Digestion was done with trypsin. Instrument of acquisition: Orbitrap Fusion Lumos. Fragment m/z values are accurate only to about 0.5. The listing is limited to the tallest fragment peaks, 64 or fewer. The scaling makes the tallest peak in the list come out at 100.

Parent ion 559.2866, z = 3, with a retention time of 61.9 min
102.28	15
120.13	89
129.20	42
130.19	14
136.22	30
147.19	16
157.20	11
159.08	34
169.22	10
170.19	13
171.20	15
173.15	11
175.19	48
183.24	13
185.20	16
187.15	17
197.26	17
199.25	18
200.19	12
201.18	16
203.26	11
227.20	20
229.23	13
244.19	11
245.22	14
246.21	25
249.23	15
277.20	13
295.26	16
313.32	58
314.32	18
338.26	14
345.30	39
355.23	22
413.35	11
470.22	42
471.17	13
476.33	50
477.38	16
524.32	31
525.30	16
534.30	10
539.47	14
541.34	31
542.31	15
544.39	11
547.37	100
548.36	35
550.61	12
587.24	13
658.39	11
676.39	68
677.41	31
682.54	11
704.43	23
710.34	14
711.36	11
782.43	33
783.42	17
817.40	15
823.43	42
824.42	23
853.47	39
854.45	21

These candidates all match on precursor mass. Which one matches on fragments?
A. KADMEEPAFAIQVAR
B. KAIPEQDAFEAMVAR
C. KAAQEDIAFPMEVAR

KAIPEQDAFEAMVAR, candidate B. Matched b and y ions stand at 6 for A, 16 for B and 6 for C.

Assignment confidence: confident
Assignments: 120.13 -> imm. F; 157.20 -> y(1)-H2O or b(3)(2+); 173.15 -> y(3)(2+); 175.19 -> y(1); 229.23 -> y(2)-NH3; 246.21 -> y(2); 295.26 -> b(3)-H2O; 313.32 -> b(3); 345.30 -> y(3); 476.33 -> y(4); 477.38 -> y(4) isotope; 539.47 -> b(5); 547.37 -> y(5); 548.36 -> y(5) isotope; 658.39 -> y(6)-H2O; 676.39 -> y(6); 677.41 -> y(6) isotope; 682.54 -> y(12)(2+); 782.43 -> b(7); 783.42 -> b(7) isotope; 823.43 -> y(7); 824.42 -> y(7) isotope; 853.47 -> b(8); 854.45 -> b(8) isotope